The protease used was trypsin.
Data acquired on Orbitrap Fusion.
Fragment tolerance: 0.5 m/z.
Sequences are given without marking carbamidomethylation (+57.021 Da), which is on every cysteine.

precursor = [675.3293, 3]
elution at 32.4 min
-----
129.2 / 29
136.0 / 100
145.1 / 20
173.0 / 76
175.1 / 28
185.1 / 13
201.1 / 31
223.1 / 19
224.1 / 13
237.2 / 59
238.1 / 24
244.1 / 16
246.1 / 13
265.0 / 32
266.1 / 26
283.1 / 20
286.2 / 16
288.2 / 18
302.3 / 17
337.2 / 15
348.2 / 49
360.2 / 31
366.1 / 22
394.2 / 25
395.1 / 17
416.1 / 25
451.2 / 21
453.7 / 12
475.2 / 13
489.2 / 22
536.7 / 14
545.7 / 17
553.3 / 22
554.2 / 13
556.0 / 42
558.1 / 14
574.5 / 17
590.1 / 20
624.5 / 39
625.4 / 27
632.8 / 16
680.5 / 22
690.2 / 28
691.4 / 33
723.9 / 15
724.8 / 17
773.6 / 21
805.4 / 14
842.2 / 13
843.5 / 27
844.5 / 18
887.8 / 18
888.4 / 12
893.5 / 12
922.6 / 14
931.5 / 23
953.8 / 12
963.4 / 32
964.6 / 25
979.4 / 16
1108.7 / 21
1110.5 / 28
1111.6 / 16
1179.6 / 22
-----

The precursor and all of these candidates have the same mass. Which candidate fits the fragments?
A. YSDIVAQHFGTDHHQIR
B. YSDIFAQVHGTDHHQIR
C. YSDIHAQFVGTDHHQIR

Option A, YSDIVAQHFGTDHHQIR. Totals of matched b and y ions: 16 for A, 12 for B and 12 for C.

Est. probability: 0.99
Fragment annotation: 136.0 imm Y; 175.1 y1; 223.1 a2; 288.2 y2; 366.1 b3; 416.1 y3; 553.3 y4; 556.0 y9++; 624.5 y10++; 690.2 y5; 723.9 y12++; 773.6 y13++; 805.4 y6; 888.4 y7-H2O; 963.4 y8; 1110.5 y9; 1111.6 y9 M+1